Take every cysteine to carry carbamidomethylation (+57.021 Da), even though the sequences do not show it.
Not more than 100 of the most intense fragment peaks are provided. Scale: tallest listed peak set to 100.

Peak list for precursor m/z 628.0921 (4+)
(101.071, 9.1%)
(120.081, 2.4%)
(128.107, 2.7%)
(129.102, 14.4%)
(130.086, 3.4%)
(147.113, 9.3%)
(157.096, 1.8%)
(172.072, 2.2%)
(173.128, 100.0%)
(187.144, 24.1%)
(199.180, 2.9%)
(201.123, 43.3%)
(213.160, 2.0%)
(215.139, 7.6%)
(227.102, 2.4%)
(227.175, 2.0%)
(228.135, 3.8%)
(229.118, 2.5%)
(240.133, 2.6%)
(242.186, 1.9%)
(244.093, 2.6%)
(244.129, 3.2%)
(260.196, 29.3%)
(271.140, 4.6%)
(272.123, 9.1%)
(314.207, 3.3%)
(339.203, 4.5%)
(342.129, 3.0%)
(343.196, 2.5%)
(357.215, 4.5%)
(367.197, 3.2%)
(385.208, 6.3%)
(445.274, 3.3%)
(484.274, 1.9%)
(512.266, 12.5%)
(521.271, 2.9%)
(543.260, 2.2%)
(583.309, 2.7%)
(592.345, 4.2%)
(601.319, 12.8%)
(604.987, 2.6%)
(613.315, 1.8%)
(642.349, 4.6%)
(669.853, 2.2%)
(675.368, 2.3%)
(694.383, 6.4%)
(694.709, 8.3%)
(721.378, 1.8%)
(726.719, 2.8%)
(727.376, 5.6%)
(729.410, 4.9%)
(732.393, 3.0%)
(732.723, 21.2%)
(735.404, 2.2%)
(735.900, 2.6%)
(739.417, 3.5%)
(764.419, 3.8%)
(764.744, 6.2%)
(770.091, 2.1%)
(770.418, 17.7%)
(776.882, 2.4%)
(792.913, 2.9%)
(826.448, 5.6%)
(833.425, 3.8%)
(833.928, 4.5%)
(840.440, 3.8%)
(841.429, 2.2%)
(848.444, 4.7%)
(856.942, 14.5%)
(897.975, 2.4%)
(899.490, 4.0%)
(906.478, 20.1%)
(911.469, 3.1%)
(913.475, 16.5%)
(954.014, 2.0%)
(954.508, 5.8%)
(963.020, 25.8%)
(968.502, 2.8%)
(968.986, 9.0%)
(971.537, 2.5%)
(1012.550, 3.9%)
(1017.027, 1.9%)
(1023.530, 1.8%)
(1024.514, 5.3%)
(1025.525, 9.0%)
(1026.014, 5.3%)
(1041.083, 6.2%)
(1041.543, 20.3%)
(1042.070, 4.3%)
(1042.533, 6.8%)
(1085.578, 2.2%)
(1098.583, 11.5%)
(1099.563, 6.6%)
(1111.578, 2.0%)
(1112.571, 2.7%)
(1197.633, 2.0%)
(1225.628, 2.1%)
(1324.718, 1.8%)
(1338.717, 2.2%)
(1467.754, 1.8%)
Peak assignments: 147.11 y1 +K | 260.20 y2 +L | 601.32 y5 +PED | 729.41 y6 +K | 971.54 y8 +IE | 1085.58 y9 +N | 735.40 y12^2 +RDL | 792.91 y13^2 +D | 856.94 y14^2 +Q | 906.48 y15^2 +V | 963.02 y16^2 +L | 642.35 y16^3 | 1012.55 y17^2 +V | 675.37 y17^3 | 694.38 y18^3 +G | 1098.58 y19^2 +N[Deamidated] | 732.72 y19^3 | 770.42 y20^3 +L | 201.12 b2 +SL | 314.21 b3 +L | 826.45 b15^2 | 129.10 y1-H2O | 130.09 y1-NH3 | 242.19 y2-H2O | 357.22 y3-H2O | 583.31 y5-H2O | 840.44 y7-H2O | 841.43 y7-NH3 | 954.51 y8-NH3 | 897.98 y15-NH3^2 | 954.01 y16-H2O^2 | 1023.53 b10-NH3 | 173.13 a2 | 157.10 internal GV | 199.18 internal LL-CO | 213.16 internal VL | 227.10 internal PE | 227.18 internal LL | 228.14 internal VQ | 229.12 internal LN[Deamidated] | 244.09 internal QD | 272.12 internal N[Deamidated]GV | 342.13 internal PED | 385.21 internal LN[Deamidated]GV | 101.07 immonium Q | 735.90 y12^2+i
Sequence: SLLN[Deamidated]GVLVQDRDLNIEKPEDLK
Reliability: very likely
Other candidates: none
Mods: deamidation on N4
Elemental formula: C109H185N29O38
Calculated monoisotopic mass: 2508.3435 Da
Precursor mass error: -1.7 ppm
Intensity explained: 63%
Backbone bonds with an ion: 16 of 21
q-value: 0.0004
Protein: Bifunctional purine biosynthesis protein PurH (purH, A0A415A727)
Position in protein: 359-380
Taxon: Bacteroides intestinalis
Stretches of unproven order: S1-L2, R11-L13, P18-D20

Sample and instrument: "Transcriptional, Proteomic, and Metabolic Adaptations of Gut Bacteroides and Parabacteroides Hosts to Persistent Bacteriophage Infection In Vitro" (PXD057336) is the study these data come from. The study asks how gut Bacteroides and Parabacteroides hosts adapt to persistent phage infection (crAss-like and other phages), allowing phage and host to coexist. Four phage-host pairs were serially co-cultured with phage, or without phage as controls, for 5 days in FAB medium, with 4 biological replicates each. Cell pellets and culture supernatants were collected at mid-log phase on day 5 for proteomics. The digestion used trypsin. The instrument in this experiment was Orbitrap Exploris 480; ions were fragmented by HCD.